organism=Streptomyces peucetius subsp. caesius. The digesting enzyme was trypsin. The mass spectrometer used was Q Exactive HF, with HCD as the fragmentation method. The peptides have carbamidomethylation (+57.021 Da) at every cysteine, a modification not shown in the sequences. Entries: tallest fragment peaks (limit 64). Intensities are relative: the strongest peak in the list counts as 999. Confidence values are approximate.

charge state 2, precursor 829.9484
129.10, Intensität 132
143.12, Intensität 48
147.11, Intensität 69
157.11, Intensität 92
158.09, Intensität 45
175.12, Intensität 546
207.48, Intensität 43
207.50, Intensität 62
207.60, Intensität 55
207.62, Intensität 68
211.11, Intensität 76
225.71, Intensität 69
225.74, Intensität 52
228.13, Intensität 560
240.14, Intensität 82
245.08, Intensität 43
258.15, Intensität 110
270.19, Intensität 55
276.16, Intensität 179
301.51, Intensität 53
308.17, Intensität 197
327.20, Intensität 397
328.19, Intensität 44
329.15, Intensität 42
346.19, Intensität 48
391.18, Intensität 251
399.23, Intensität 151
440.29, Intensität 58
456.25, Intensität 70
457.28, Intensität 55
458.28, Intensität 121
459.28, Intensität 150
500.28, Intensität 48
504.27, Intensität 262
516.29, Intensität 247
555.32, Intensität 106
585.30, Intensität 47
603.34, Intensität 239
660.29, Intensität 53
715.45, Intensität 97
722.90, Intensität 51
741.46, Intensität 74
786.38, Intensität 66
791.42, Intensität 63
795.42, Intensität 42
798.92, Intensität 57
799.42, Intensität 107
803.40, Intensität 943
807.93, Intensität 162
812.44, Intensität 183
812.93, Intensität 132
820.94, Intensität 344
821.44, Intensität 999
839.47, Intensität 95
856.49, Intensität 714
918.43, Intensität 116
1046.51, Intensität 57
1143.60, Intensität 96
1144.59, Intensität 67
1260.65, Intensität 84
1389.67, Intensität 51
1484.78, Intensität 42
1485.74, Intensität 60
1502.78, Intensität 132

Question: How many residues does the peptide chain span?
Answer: 15 amino acid residues.

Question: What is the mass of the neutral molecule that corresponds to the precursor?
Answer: (m/z − 1.00728) × 2 = 1657.882 Da.

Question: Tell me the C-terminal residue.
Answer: R (arginine).

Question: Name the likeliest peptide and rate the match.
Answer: RIETLKDGTEAVGNR
Match confidence: 0.99
Lower-ranked matches: none found

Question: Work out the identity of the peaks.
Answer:
precursor-NH3²⁺	821.44
y8	803.40
b7	856.49
int. AVG	228.13
y1	175.12
precursor-H2O²⁺	820.94
y5	516.29
b3	399.23
y14	1502.78
y9	918.43
b10	1143.60
b7-NH3	839.47
y1-H2O	157.11
y12	1260.65
b6	741.46
y8-NH3	786.38
y14-NH3	1485.74
y10	1046.51
b2	270.19
y3	346.19
b4	500.28
y1-NH3	158.09
b14	1484.78
y3-NH3	329.15

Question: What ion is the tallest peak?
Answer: The ion precursor-NH3²⁺ gives the peak at m/z 821.44; it corresponds to the whole peptide after loss of ammonia.

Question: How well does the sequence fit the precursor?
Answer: m/z calculated: 829.9446. Resulting error: +4.5 ppm.

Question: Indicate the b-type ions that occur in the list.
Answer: b2, b3, b4, b6, b7, b10 and b14.